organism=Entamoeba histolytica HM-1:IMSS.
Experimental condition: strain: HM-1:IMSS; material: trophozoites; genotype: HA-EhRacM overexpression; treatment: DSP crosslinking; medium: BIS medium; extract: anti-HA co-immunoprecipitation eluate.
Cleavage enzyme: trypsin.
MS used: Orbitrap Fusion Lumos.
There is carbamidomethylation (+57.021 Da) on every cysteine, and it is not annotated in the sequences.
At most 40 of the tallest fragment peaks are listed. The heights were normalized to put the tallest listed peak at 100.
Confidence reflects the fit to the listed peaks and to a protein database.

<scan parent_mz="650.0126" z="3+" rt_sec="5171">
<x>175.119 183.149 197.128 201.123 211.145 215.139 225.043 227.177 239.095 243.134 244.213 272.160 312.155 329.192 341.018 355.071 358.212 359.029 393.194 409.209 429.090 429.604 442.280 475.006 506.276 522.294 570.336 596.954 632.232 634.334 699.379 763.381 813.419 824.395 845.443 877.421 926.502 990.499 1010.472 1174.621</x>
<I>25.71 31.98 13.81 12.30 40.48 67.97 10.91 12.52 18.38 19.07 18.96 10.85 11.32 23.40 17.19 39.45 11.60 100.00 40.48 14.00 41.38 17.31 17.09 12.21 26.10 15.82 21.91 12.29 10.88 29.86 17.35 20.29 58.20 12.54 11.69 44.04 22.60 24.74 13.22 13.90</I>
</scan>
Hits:
  ELSPLFSALINEQIAM(+15.99)R, probability 99%
Modified residues: oxidation on M16
Formula: C86H142N22O27S
Theoretical neutral mass: 1947.0135 Da
Bond coverage: 10 of 16
Measured neutral mass: 1947.016 Da
Residues the ladder does not order: E1-L2, S3-S7, A15-M16
Peak identities: 175.119 y1, 393.194 y3, 506.276 y4, 634.334 y5, 763.381 y6, 877.421 y7, 990.499 y8, 1174.621 y10, 243.134 b2, 845.443 b8, 329.192 y3-CH4SO, 442.280 y4-CH4SO, 570.336 y5-CH4SO, 699.379 y6-CH4SO, 813.419 y7-CH4SO, 926.502 y8-CH4SO, 312.155 b3-H2O, 409.209 b4-H2O, 522.294 b5-H2O, 215.139 a2, 272.160 int(SAL), 358.212 int(PLF)